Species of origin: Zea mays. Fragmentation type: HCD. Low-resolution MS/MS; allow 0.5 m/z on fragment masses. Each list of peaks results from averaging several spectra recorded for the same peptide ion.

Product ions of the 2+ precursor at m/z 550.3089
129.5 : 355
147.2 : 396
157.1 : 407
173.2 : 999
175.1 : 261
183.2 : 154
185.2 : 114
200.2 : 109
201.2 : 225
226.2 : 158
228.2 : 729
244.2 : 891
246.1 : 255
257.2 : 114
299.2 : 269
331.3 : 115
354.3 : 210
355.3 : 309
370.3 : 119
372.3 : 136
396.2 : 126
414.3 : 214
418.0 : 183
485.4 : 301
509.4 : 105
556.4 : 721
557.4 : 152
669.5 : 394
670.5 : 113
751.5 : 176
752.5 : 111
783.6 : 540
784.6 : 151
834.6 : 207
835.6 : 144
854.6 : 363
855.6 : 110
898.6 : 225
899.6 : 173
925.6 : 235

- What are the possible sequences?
  1. SSAANLALQPK (99%)

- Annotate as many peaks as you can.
    244.2 y2
  228.2 b3-H2O
  556.4 y5
  783.6 y7
  157.1 b2-H2O
  147.2 y1 or a2
  669.5 y6
  854.6 y8
  355.3 y3-NH3
  485.4 y4
  299.2 b4-H2O
  175.1 b2
  246.1 b3
  925.6 y9
  414.3 b5-NH3
  354.3 y3-H2O
  226.2 y2-H2O
  557.4 y5 13C
  784.6 y7 13C
  372.3 y3
  670.5 y6 13C
  855.6 y8 13C

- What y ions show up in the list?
  y2, y3, y4, y5, y6, y7, y8 and y9.